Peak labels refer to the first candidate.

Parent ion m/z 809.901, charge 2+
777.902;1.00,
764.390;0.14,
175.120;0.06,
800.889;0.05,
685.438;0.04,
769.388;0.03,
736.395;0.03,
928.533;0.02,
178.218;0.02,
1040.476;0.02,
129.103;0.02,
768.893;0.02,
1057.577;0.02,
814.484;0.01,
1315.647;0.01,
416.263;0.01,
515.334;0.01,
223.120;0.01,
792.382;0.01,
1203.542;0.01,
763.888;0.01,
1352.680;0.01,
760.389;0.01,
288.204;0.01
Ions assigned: 175.120 is y1+ +R, 288.204 is y2+ +L, 416.263 is y3+ +Q, 515.334 is y4+ +V, 685.438 is y6+ +GI, 814.484 is y7+ +E, 928.533 is y8+ +N, 1057.577 is y9+ +E, 1315.647 is y11+ +EE, 736.395 is y12++ +R, 1203.542 is b10+, 1040.476 is b9-CH4SO+, 777.902 is parent-CH4SO++, 800.889 is parent-H2O++
Best match: M[Oxidation]REEENEGIVQLR (very high, 99%)
Chemical formula: C65H111N21O25S | Calculated mass: 1617.7781 Da | Bonds covered: 10 of 12 | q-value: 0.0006 | Measured neutral mass: 1617.787 Da

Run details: Sample details: run type: standard; material: synthetic tryptic peptide pool. Instrument = Orbitrap Fusion ETD; fragmentation = HCD. The sample consists of synthetic peptides.